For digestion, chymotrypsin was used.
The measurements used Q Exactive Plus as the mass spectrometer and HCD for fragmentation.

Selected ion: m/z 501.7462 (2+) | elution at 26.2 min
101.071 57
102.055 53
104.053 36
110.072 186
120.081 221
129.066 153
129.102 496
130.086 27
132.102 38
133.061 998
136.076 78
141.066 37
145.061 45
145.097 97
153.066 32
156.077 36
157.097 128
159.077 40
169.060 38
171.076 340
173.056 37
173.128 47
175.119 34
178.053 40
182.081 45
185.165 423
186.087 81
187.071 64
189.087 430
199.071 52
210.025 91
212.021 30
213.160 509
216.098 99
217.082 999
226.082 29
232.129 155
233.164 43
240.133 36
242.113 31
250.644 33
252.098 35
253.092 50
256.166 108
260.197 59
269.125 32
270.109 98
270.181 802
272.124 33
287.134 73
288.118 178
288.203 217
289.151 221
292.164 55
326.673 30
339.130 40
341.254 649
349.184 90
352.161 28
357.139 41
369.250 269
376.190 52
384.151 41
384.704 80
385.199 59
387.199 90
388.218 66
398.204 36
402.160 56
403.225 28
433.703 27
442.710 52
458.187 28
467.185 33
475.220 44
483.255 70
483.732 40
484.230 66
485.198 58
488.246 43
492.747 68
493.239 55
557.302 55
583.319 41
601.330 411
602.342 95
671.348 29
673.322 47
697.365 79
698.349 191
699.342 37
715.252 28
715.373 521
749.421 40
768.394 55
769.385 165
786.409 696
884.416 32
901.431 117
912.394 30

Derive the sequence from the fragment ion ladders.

Precursor: m/z 501.7462; charge: 2+; neutral mass: 1001.478 Da.

The y series goes from the C-terminus, and its starting value is water plus a proton (19.018):
y1 132.102: +113.084 = L/I
y2 288.203: +156.101 = R
y3 403.225: +115.022 = D
y5 601.330: +198.105 = a mass that would fit P + T
y6 715.373: +114.043 = N
y7 786.409: +71.036 = A
y8 901.431: +115.022 = a gap consistent with D
Mass difference, last y ion to MH+: 101.05 = T

In the b series, reading runs from the N-terminus and begins at a proton (1.007):
b2 217.082: +216.075 = a mass that would fit D + T, or E + S
b3 288.118: +71.036 = A
b4 402.160: +114.042 = N

What the steps support is T{115.022}AN{198.105}DRL; they leave the rest open. L = Leu or Ile.

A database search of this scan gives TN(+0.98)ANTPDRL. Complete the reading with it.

N(+0.98) weighs 115.027, for the gap of 115.022.
TP weighs 198.100, for the gap of 198.105.
Calculated mass 1001.478 Da; observed 1001.478 Da.

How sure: firm
Peaks accounted for: 217.082 is b(2), 786.409 is y(7), 715.373 is y(6), 189.087 is a(2), 601.330 is y(5), 288.203 is y(2), 698.349 is y(6)-NH3, 288.118 is b(3), 769.385 is y(7)-NH3, 901.431 is y(8), 270.109 is b(3)-H2O, 349.184 is y(6)-H2O(2+), 384.704 is y(7)-H2O(2+), 697.365 is y(6)-H2O, 287.134 is ANT internal, 483.255 is y(4)-NH3, 385.199 is y(7)-NH3(2+), 485.198 is b(5)-H2O, 402.160 is b(4), 768.394 is y(7)-H2O, 292.164 is y(5)-H2O(2+), 442.710 is y(8)-NH3(2+), 199.071 is b(2)-H2O, 384.151 is b(4)-H2O, 583.319 is y(5)-H2O, 132.102 is y(1), 250.644 is y(4)(2+), 269.125 is ANT-H2O internal, 884.416 is y(8)-NH3, 403.225 is y(3)